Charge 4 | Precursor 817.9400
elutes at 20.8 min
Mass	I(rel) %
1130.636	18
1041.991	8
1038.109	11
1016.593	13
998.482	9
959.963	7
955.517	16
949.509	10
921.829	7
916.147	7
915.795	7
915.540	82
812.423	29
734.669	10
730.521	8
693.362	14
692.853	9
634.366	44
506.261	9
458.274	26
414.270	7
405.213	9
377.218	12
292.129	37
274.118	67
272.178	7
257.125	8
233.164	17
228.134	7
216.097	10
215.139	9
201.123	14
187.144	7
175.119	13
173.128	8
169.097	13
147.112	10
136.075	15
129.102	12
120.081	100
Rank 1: GSFITSEEQDVSPRPAPLLLNTPAIPSFKR at M+1 (confidence 90%)
Modified residues: none; Formula: C147H235N39O45; Theoretical neutral mass: 3266.7299 Da; Explained intensity: 67%; Cleavages seen: 9 of 29; From protein: Alpha-methylacyl-CoA racemase (AMACR, Q9UHK6); Residues: 313-342; Species: Homo sapiens; Neutral mass: 3267.731 Da (M+1 peak); Residues whose order the peaks leave open: G1-F3, S6-V11, S12-L20, P23-I25, P26-K29
Labelled peaks: [(120.081, "imm F"), (169.097, "int PA"), (175.119, "y1"), (187.144, "int IT-28"), (215.139, "int IT"), (216.097, "int NT"), (228.134, "int LN"), (274.118, "b3-18"), (292.129, "b3"), (377.218, "a4"), (405.213, "b4"), (458.274, "y8^2"), (506.261, "b5"), (634.366, "y5"), (915.540, "y8"), (1016.593, "y9"), (1038.109, "y19^2"), (1130.636, "y10")]

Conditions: The sample material stems from Homo sapiens. Protease for the digest: trypsin. The peptide ions were fragmented by HCD.